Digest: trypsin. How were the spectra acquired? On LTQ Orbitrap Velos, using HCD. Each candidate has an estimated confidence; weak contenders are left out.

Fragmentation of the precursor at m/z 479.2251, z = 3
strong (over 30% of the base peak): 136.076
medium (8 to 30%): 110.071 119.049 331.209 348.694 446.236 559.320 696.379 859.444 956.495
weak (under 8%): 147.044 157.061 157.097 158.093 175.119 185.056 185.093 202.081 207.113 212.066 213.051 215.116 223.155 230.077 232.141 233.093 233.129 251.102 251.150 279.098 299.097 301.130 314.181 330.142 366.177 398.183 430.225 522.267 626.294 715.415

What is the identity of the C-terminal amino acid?
R = arginine.

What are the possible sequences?
YDNSPYHLDVGR - 99%

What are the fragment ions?
136.076 (Imm-Y), 559.320 (y5), 331.209 (y3), 696.379 (y6), 110.071 (Imm-H), 348.694 (y6 2+), 446.236 (y4), 859.444 (y7), 956.495 (y8), 175.119 (y1), 251.102 (a2), 230.077 (internal DN), 223.155 (internal HL-CO), 232.141 (y2), 279.098 (b2), 301.130 (internal YH), 430.225 (y7 2+), 251.150 (internal HL), 215.116 (y2-NH3), 398.183 (internal PYH), 522.267 (y9 2+), 202.081 (internal NS), 157.097 (internal VG), 366.177 (internal HLD), 158.093 (y1-NH3), 185.093 (internal SP), 314.181 (y3-NH3), 626.294 (internal PYHLD)

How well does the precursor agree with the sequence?
Computed m/z 479.2249, giving +0.5 ppm error.

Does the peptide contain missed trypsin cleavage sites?
The peptide contains none.

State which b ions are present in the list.
b2.